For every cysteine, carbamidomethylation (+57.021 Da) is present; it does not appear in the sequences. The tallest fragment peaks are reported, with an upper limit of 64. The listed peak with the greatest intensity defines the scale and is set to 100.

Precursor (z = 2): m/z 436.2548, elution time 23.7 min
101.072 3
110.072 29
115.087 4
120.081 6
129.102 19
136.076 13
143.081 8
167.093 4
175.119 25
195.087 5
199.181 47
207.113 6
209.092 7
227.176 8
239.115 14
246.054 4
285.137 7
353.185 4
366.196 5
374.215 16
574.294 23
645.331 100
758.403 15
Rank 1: LLAAEAQR
Confidence: 0.99
Not ruled out: n/a
Modified residues: none | Chemical formula: C37H66N12O12 | Calculated monoisotopic mass: 870.4923 Da | Mass error: +3.1 ppm | Share of listed intensity explained: 63% | From protein: TPR protein (TPE_1071, S5ZLX7) | Position in protein: 304-311 | Neutral mass: 870.495 Da | Stretches of unproven order: A4-E5, A6-Q7
Peaks accounted for:
ion	m/z
Q immonium	101.072
internal-AA-CO	115.087
internal-AA	143.081
y1	175.119
a2	199.181
b2	227.176
y3	374.215
y5	574.294
y6	645.331

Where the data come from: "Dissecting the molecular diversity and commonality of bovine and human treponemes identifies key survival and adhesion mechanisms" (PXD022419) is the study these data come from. The sample: organism: Treponema pedis; material: cell pellet. Cleavage enzyme: trypsin. Spectra were acquired on Q Exactive.